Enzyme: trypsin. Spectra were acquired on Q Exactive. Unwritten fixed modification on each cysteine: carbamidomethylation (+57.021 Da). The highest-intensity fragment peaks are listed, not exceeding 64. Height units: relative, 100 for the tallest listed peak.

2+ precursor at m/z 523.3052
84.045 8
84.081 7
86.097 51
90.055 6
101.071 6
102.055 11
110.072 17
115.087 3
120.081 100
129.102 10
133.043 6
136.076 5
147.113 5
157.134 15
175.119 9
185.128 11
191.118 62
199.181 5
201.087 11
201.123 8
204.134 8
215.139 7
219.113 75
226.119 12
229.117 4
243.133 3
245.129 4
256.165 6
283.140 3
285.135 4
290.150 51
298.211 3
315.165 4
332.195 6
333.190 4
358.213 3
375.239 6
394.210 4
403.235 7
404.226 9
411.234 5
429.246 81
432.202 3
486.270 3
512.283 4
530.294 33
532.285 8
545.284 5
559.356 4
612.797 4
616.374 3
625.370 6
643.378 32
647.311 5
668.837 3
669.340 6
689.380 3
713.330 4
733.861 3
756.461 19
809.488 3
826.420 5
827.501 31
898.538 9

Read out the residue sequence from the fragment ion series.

The 2+ precursor at m/z 523.3052 corresponds to a neutral mass of 1044.596 Da.

Take water plus a proton (19.018) as the start and read the y series from the C-terminus:
y1 147.113: +128.095 = K
y2 204.134: +57.021 = G
y3 332.195: +128.061 = Q
y4 429.246: +97.051 = P
y5 530.294: +101.048 = T
y6 643.378: +113.084 = L/I
y7 756.461: +113.083 = L/I
y8 827.501: +71.040 = A
y9 898.538: +71.037 = A
What is left from the last y ion to MH+: 147.07 = F

With a proton (1.007) as the starting point, the b ladder from the N-terminus reads:
b2 219.113: +218.106 = a gap that may be A + F (this step gives no order)
b3 290.150: +71.037 = A
b4 403.235: +113.085 = L/I

The peptide FAALLTPQGK is the match, with a theoretical mass of 1044.597 Da. The steps do not tell L from I, so the letters chosen there are not shown by the ladders.

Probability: 0.99
Assigned peaks: 147.11 is y1, 204.13 is y2, 332.20 is y3, 429.25 is y4, 530.29 is y5, 643.38 is y6, 756.46 is y7, 827.50 is y8, 898.54 is y9, 219.11 is b2, 290.15 is b3, 403.24 is b4, 129.10 is y1-H2O, 315.17 is y3-NH3, 411.23 is y4-H2O, 512.28 is y5-H2O, 625.37 is y6-H2O, 809.49 is y8-H2O, 191.12 is a2, 375.24 is a4, 157.13 is internal AL-CO, 185.13 is internal AL, 215.14 is internal LT, 226.12 is internal PQ, 256.17 is internal AAL, 283.14 is internal PQG, 298.21 is internal ALL, 84.05 is Imm-Q-NH3, 84.08 is Imm-K-NH3, 86.10 is Imm-L/I, 101.07 is Imm-Q, 120.08 is Imm-F